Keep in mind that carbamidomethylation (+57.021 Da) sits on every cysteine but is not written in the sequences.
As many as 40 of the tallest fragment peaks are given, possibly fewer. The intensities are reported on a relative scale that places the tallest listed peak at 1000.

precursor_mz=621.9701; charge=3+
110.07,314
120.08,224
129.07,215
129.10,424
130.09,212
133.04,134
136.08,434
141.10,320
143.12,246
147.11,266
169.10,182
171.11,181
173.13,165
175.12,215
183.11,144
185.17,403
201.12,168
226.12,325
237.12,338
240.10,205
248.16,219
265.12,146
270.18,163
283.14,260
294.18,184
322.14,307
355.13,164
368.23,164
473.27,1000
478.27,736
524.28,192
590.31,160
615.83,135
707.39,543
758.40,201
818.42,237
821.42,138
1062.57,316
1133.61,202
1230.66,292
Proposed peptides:
1. LVGLEQDQCSQQPSFK (confidence 0.90)
Modifications: only the fixed ones
Molecular formula: C79H126N22O28S
Theoretical neutral mass: 1862.8833 Da
Error: +2.8 ppm
Explained intensity: 27%
Order not shown by the fragments: L1-G3, L4-C9, S10-Q12, P13-S14
Peak annotations: 120.08 [immonium F], 129.10 [y1-H2O], 130.09 [y1-NH3], 133.04 [immonium C(cam)], 147.11 [y1], 185.17 [a2], 270.18 [b3], 294.18 [y2], 478.27 [y4], 821.42 [y7]
Probable co-eluting peptide: ISTYGLPAGGIQPHPQTK (3+, m/z 622.34): 201.12 [b2], 248.16 [y2], 473.27 [y4], 707.39 [y6], 1062.57 [y10], 1133.61 [y11], 1230.66 [y12]

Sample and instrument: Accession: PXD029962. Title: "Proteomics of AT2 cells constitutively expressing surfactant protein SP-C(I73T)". Taxonomy: Mus musculus. Conditions of this sample: strain: C57BL/6J; material: isolated lung alveolar type 2 cells; genotype: Sftpc I73T knock-in (I73T/CreERT). The digest was prepared with trypsin. Instrument: Q Exactive HF; fragmentation: HCD.